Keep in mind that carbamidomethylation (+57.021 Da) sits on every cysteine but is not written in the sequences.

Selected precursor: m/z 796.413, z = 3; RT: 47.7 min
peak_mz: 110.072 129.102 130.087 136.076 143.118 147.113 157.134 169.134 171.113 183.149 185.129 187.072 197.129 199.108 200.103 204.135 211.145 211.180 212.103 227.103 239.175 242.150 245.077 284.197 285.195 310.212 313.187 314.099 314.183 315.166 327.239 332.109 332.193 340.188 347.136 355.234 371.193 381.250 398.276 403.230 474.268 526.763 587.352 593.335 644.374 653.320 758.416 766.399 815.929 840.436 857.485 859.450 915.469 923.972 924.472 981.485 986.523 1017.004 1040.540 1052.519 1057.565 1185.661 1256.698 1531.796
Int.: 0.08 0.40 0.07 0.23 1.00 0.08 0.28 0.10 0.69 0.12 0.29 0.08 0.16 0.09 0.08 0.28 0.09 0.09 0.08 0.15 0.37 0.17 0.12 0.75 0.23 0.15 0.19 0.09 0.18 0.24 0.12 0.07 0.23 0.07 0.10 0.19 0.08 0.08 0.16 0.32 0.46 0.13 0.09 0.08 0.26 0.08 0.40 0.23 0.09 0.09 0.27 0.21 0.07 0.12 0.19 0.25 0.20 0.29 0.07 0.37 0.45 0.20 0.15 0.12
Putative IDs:
  [+42.0106]-NAGAATEEFIKRAEVNGLAAQGK (prob. 0.85)
  [+42.0106]-NAGAATEEFIRKAEVNGLAAQGK (prob. 0.10)
The order of two neighbouring residues is in doubt.
Modifications: acetylation on the N-terminus
Cleavages seen: 11 of 22
Source protein: Fructose-bisphosphate aldolase C (ALDOC, P09972)
Residues: 320-342
Organism: Homo sapiens
Neutral mass: 2386.217 Da
Order not fixed by the main ion series: N1-R12
Fragment annotation, taking the likeliest candidate: 129.102 is y1-18 | 130.087 is y1-17 | 147.113 is y1 | 200.103 is a2 | 204.135 is y2 | 242.150 is int GLA | 313.187 is int GLAA | 314.183 is y3-18 | 315.166 is y3-17 | 332.193 is y3 | 403.230 is y4 | 474.268 is y5 | 587.352 is y6 | 644.374 is y7 | 758.416 is y8 | 857.485 is y9 | 986.523 is y10 | 1040.540 is y11-17 | 1057.565 is y11

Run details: organism=Homo sapiens. Dissociation method: HCD.